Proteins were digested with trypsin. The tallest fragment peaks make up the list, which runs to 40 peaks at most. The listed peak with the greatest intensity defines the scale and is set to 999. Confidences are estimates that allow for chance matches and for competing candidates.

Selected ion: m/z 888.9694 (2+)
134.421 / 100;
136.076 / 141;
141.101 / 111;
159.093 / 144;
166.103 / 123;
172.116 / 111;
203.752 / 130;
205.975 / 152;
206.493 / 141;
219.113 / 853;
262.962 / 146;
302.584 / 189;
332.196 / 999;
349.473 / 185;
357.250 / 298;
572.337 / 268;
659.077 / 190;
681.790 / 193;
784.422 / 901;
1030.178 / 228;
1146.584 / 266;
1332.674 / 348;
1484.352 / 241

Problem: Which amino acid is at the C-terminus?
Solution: Lysine, symbol K.

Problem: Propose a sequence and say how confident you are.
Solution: AFILWSFQPDNTPLK 99%

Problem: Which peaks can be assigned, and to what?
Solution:
- immonium W, 159.093
- b2, 219.113
- b3, 332.196
- y3, 357.250
- y5, 572.337
- y7, 784.422
- y10, 1146.584
- y11, 1332.674